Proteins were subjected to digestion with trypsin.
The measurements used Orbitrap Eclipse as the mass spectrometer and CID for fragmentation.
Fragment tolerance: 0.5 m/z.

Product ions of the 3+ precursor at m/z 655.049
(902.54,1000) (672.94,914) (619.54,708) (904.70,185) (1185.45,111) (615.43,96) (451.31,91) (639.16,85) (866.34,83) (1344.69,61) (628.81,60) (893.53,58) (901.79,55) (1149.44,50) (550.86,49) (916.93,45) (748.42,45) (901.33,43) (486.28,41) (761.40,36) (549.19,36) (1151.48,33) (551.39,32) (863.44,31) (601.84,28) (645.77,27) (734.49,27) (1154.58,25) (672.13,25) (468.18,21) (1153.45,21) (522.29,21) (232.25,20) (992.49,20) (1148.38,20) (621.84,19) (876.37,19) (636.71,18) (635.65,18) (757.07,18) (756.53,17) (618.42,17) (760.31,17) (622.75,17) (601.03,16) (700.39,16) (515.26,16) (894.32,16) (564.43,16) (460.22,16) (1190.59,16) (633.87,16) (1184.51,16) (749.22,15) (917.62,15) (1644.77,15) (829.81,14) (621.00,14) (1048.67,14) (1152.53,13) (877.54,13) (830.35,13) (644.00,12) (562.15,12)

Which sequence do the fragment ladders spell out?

The precursor appears at m/z 655.049 with charge 3+; its neutral mass is 1962.125 Da.

From the C-terminus, the y series, with water plus one proton (19.018) as its origin:
y1 451.31: +432.29 = K(+304.21)
y2 522.29: +70.98 = A
y3 619.54: +97.25 = P
y4 734.49: +114.95 = D
y5 863.44: +128.95 = E
y6 992.49: +129.05 = E
The gap from the last y ion to the whole peptide (MH+) is 970.64, which corresponds to a gap that this step does not resolve

With a proton (1.007) as the starting point, the b ladder from the N-terminus reads:
b1 468.18: +467.17 = Y with the terminal +304.21
b? 1344.69: +876.51 = a gap that this step does not resolve
Step from the last b ion to MH+ less water: 600.43 = a gap that this step does not resolve

From b 468.18, y 992.49 and the neutral mass: 503.47 = a gap that could be A + K(+304.21)

Combined: [+304.2071]-Y[503.47]EEDPAK[+304.2071]. These steps give only the mass of each gap.

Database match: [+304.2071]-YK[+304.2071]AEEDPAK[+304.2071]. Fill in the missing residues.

The gap of 503.47 is K[+304.2071]A, calculated 503.339.
The peptide's calculated mass is 1962.124 Da.

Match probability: 99%
Explained peaks: 672.94 b6++, 619.54 y3, 615.43 b5++, 451.31 y1, 1344.69 b6, 550.86 b4++, 486.28 b3++, 863.44 y5, 734.49 y4, 468.18 b1, 522.29 y2, 992.49 y6